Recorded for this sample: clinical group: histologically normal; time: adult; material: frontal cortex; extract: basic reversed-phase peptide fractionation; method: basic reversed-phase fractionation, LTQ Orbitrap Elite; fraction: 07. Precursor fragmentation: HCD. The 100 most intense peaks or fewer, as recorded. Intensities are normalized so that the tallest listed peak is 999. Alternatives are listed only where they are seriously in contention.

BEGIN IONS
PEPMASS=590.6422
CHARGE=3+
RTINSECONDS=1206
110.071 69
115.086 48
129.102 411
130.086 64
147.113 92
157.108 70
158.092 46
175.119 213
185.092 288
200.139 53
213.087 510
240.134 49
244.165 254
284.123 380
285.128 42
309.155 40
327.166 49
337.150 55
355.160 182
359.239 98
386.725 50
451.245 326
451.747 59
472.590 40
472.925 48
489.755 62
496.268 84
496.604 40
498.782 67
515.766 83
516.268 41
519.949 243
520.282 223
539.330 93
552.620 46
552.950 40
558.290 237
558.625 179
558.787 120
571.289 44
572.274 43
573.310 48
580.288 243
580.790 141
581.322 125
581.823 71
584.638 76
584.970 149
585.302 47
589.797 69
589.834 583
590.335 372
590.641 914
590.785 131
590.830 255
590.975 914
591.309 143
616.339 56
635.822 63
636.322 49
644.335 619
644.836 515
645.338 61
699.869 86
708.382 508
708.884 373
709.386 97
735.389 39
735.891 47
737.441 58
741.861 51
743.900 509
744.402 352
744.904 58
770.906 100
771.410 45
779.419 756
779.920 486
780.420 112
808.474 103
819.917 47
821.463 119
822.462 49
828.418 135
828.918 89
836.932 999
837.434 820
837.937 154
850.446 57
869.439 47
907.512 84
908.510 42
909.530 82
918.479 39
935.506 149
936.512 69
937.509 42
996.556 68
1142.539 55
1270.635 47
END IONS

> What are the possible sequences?
PDAAKKEEERQEALR - almost certain

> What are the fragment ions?
y1 = 175.119 | y3 = 359.239 | y5 = 616.339 | y6 2+ = 386.725 | y7 2+ = 451.245 | y8 2+ = 515.766 | y9 2+ = 580.288 | y10 2+ = 644.335 | y11 2+ = 708.382 | y12 2+ = 743.900 | y12 3+ = 496.268 | y13 2+ = 779.419 | y13 3+ = 519.949 | y14 2+ = 836.932 | y14 3+ = 558.290 | b2 = 213.087 | b3 = 284.123 | b4 = 355.160 | b8 = 869.439 | b13 2+ = 741.861 | y1-H2O = 157.108 | y1-NH3 = 158.092 | y9-NH3 = 1142.539 | y10-NH3 = 1270.635 | y10-NH3 2+ = 635.822 | y11-NH3 2+ = 699.869 | y12-NH3 2+ = 735.389 | y13-NH3 2+ = 770.906 | y14-NH3 2+ = 828.418 | b4-H2O = 337.150 | a2 = 185.092 | a4 = 327.166 | precursor-H2O 3+ = 584.638 | precursor-NH3 3+ = 584.970 | precursor 3+ = 590.641 | int. AK = 200.139 | b3 isotope = 285.128 | y7 2+ isotope = 451.747 | y12 3+ isotope = 496.604 | y8 2+ isotope = 516.268 | y13 3+ isotope = 520.282 | y14 3+ isotope = 558.625 | y9 2+ isotope = 580.790 | precursor-NH3 3+ isotope = 585.302 | precursor 3+ isotope = 590.975 | precursor 3+ 2nd isotope = 591.309 | y10-NH3 2+ isotope = 636.322 | y10 2+ isotope = 644.836 | y10 2+ 2nd isotope = 645.338 | y11 2+ isotope = 708.884 | y11 2+ 2nd isotope = 709.386 | y12-NH3 2+ isotope = 735.891 | y12 2+ isotope = 744.402 | y12 2+ 2nd isotope = 744.904 | y13-NH3 2+ isotope = 771.410 | y13 2+ isotope = 779.920 | y13 2+ 2nd isotope = 780.420 | y14-NH3 2+ isotope = 828.918 | y14 2+ isotope = 837.434 | y14 2+ 2nd isotope = 837.937